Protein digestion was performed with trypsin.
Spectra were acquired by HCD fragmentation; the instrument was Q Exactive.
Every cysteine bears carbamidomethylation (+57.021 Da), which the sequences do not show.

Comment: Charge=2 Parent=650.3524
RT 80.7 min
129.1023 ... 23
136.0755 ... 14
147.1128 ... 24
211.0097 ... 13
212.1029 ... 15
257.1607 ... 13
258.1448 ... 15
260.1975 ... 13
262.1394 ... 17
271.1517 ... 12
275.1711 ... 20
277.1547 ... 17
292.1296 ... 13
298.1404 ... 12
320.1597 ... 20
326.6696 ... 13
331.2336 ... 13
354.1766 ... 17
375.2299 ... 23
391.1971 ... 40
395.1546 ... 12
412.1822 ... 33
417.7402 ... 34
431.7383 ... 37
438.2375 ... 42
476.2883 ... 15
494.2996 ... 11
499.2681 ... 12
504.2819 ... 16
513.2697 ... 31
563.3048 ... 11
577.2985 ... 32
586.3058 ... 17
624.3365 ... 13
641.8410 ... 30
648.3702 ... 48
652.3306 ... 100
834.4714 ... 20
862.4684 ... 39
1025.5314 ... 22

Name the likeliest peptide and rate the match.
NRFPHPIYQK
Confidence in the match: high
Close rivals: none close

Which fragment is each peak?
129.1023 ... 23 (y1-H2O+)
136.0755 ... 14 (immonium Y)
147.1128 ... 24 (y1+)
211.0097 ... 13 (?)
212.1029 ... 15 (?)
257.1607 ... 13 (y2-H2O+)
258.1448 ... 15 (y2-NH3+)
260.1975 ... 13 (?)
262.1394 ... 17 (?)
271.1517 ... 12 (b2+)
275.1711 ... 20 (y2+)
277.1547 ... 17 (internal IY)
292.1296 ... 13 (internal YQ)
298.1404 ... 12 (?)
320.1597 ... 20 (?)
326.6696 ... 13 (b5++)
331.2336 ... 13 (?)
354.1766 ... 17 (?)
375.2299 ... 23 (?)
391.1971 ... 40 (?)
395.1546 ... 12 (?)
412.1822 ... 33 (?)
417.7402 ... 34 (?)
431.7383 ... 37 (b7++)
438.2375 ... 42 (y3+)
476.2883 ... 15 (?)
494.2996 ... 11 (?)
499.2681 ... 12 (?)
504.2819 ... 16 (?)
513.2697 ... 31 (b8++)
563.3048 ... 11 (?)
577.2985 ... 32 (b9++)
586.3058 ... 17 (?)
624.3365 ... 13 (a5+)
641.8410 ... 30 (prec-NH3++)
648.3702 ... 48 (y5+)
652.3306 ... 100 (b5+)
834.4714 ... 20 (a7+)
862.4684 ... 39 (b7+)
1025.5314 ... 22 (b8+)

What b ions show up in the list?
b2, b5, b7, b8 and b9.

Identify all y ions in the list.
y1, y2, y3 and y5.

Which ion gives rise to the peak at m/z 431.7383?
m/z 431.7383 is due to b7++, that is, the first 7 residues (NRFPHPI), charge 2+.

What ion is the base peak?
That's b5+ at m/z 652.3306, in other words the first 5 residues (NRFPH), charge 1+.